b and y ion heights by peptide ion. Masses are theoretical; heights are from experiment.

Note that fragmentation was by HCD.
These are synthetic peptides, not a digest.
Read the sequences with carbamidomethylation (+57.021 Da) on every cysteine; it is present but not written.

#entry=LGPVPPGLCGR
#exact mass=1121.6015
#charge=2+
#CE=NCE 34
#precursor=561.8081
       m/z  Intensity annotation
   171.113          2         b2
   175.119          8         y1
   232.140          1         y2
   268.166         14         b3
   330.168         14       y6^2
   367.234          3         b4
   378.695         64       y7^2
   392.171          1         y3
   464.287          1         b5
   505.255          1         y4
   562.277         10         y5
   659.329         22         y6
   756.382        100         y7
   855.451          5         y8
   952.503          2         y9
  1009.525          2        y10

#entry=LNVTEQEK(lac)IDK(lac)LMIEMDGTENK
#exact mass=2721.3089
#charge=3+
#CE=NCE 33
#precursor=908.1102
       m/z  Intensity annotation
   147.113         11         y1
   228.134         58         b2
   261.156         35         y2
   327.203         15         b3
   390.198         12         y3
   428.250         13         b4
   491.246         14         y4
   507.759          2       b8^2
   548.267         72         y5
   557.293         11         b5
   663.294         42         y6
   685.352         16         b6
   721.872         13      b11^2
   794.335         75         y7
   798.368          5      y13^2
   814.394         23         b7
   900.477          4      b14^2
   923.378         98         y8
  1014.510         47         b8
  1036.462        100         y9
  1116.542          7      b18^2
  1127.594         46         b9
  1167.502         88        y10
  1242.621         42        b10
  1280.586         31        y11
  1442.737         21        b11
  1480.702          6        y12
  1555.821          4        b12
  1595.729          9        y13
  1708.813          2        y14

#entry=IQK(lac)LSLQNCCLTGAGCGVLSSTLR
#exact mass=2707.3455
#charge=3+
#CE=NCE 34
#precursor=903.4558
       m/z  Intensity annotation
   175.119         34         y1
   242.150         33         b2
   288.203          7         y2
   389.251         12         y3
   442.266        100         b3
   476.283         26         y4
   499.287          8       b8^2
   555.350         28         b4
   563.315         59         y5
   642.382         21         b5
   676.399         81         y6
   755.466         13         b6
   775.467         24         y7
   832.489         67         y8
   883.525         18         b7
   997.568          7         b8
  1049.541         32        y10
  1177.599         34        y12

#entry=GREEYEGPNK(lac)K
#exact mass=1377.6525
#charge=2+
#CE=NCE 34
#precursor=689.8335
       m/z  Intensity annotation
   147.113         70         y1
   214.130         10         b2
   347.229         72         y2
   472.215         37         b4
   558.325         21         y4
   615.346         47         y5
   616.781         30      b10^2
   635.278         29         b5
   764.321         86         b6
   821.342         68         b7
   907.452         18         y7
  1032.438        100         b9
  1036.495         12         y8
  1232.554         42        b10

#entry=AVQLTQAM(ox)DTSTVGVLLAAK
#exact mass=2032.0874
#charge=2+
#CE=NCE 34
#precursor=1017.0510
       m/z  Intensity annotation
   147.113         16         y1
   171.113         38         b2
   218.150         15         y2
   289.187         22         y3
   299.171        100         b3
   402.271         25         y4
   412.255         14         b4
   513.303          6         b5
   515.355         28         y5
   671.445         31         y7
   770.513         10         y8
   871.561          8         y9
   958.593         15        y10
  1059.641         12        y11
  1174.668         15        y12
  1321.703         13        y13
  1392.740          8        y14
  1621.847          9        y16

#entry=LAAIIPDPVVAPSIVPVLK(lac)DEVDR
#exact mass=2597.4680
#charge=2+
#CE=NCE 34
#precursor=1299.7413
       m/z  Intensity annotation
   175.119         17         y1
   185.128         31         b2
   256.166        100         b3
   369.250         68         b4
   389.214          3         y3
   482.334          4         b5
   518.257         15         y4
   833.400          2         y6
   946.484          4         y7
  1142.605         26         y9
  1241.674          8        y10
  1441.790          3        y12
  1538.842         42        y13
  1609.880         20        y14
  1708.948          7        y15
  1905.069         10        y17

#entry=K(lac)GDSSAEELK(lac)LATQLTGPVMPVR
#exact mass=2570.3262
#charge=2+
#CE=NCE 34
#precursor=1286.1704
       m/z  Intensity annotation
   175.119         37         y1
   258.145         16         b2
   371.240         62         y3
   373.172         33         b3
   460.204         19         b4
   502.281         23         y4
   618.273         10         b6
   698.402         33         y6
   747.316          7         b7
   755.423         53         y7
   856.471         54         y8
   876.358         27         b8
   969.555         37         y9
   989.442         14         b9
  1097.614         38        y10
  1189.558         12        b10
  1198.661         82        y11
  1269.698        100        y12
  1382.782         83        y13
  1582.899         60        y14
  1695.983         26        y15
  1825.025         16        y16
  1954.068          9        y17

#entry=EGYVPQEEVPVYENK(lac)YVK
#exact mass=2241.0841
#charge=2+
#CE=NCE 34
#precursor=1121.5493
       m/z  Intensity annotation
   147.113          7         y1
   187.071         20         b2
   246.181          6         y2
   350.135         40         b3
   606.319          7       y9^2
   609.361          8         y4
   720.374         11      y11^2
   723.404         15         y5
   852.446         15         y6
  1015.509         15         y7
  1211.631        100         y9
  1310.699         12        y10
  1568.784          7        y12
  1793.896         11        y14

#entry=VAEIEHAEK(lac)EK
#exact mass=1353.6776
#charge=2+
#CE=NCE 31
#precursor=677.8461
       m/z  Intensity annotation
   147.113        100         y1
   171.113         34         b2
   276.155         11         y2
   300.155         35         b3
   407.209         44       y6^2
   471.730          2       y7^2
   476.271         13         y3
   528.272          9       y8^2
   540.272          3       b9^2
   542.282          1         b5
   592.793         18       y9^2
   605.314         18         y4
   628.312         25      y10^2
   676.351         20         y5
   679.341          7         b6
   750.378          2         b7
   813.410         38         y6
   879.421          1         b8
   942.453         45         y7
  1055.537         17         y8
  1079.537          2         b9
  1184.579         25         y9
  1208.579          9        b10

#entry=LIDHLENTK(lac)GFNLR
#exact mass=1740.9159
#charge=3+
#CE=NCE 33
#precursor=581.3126
       m/z  Intensity annotation
   175.119         10         y1
   227.175          9         b2
   240.134          1       b4^2
   288.203          4         y2
   342.202          1         b3
   402.246          9         y3
   403.730          3       y6^2
   454.253          1       y7^2
   468.743          1       b8^2
   479.261          9         b4
   549.314         13         y4
   592.345         12         b5
   606.336        100         y5
   700.868          1      y11^2
   721.388         11         b6
   758.381          2      y12^2
   806.452         18         y6
   814.923          1      y13^2
   835.431          9         b7
   907.500          3         y7
   936.479         24         b8
  1021.543          1         y8
  1150.585          3         y9
  1263.669          2        y10

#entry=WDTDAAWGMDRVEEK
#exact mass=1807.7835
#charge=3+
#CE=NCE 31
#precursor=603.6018
       m/z  Intensity annotation
   147.113        100         y1
   203.103          3       y3^2
   276.155         66         y2
   302.114         19         b2
   388.201         11       y6^2
   405.198          8         y3
   482.232         15       y8^2
   504.266         12         y4
   575.271         72       y9^2
   589.225         12         b5
   610.790         53      y10^2
   646.309         52      y11^2
   660.262          6         b6
   660.367         13         y5
   702.804          3      b12^2
   703.822         56      y12^2
   754.346         91      y13^2
   775.394         22         y6
   811.859         26      y14^2
   906.435         11         y7
   963.456         93         y8
  1149.536         64         y9
  1220.573          9        y10
  1305.532          5        b11

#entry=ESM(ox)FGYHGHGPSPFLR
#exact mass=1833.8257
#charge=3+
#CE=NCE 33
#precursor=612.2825
       m/z  Intensity annotation
   175.119         59         y1
   217.082         11         b2
   288.203          6         y2
   310.182         10       y5^2
   364.117          9         b3
   455.748         14       y8^2
   484.259         15       y9^2
   532.324         43         y4
   552.789         36      y10^2
   619.356         22         y5
   634.320         13      y11^2
   662.831         59      y12^2
   716.409         57         y6
   736.365         65      y13^2
   773.430        100         y7
   809.883          8      y14^2
   910.489         34         y8
   967.511         41         y9

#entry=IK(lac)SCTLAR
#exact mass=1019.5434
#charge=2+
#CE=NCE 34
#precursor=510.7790
       m/z  Intensity annotation
   175.119        100         y1
   246.156         28         y2
   314.207         89         b2
   359.240         25         y3
   401.239         18         b3
   460.288         46         y4
   707.350          4         y6

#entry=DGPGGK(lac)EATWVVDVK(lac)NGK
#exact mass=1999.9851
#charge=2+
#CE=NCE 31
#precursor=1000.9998
       m/z  Intensity annotation
   147.113         16         y1
   204.134         28         y2
   270.108         10         b3
   318.177         59         y3
   327.130         17         b4
   384.151         22         b5
   518.293        100         y4
   536.241          4      b10^2
   558.806          1       y9^2
   584.267         60         b6
   617.362         58         y5
   709.370          1      y12^2
   713.310         47         b7
   732.389         67         y6
   784.347         41         b8
   809.428         10      y13^2
   831.457         88         y7
   885.395         18         b9
   899.436          1      b16^2
   914.976         50      y16^2
   930.525         85         y8
   943.486         21      y17^2
  1071.474         11        b10
  1116.605         62         y9
  1170.543         22        b11
  1217.652         66        y10
  1269.611         13        b12
  1288.690         65        y11
  1384.638          6        b13
  1417.732         59        y12
  1483.706          5        b14
  1617.848          6        y13
  1674.870          2        y14
  1683.822          1        b15
  1731.891          7        y15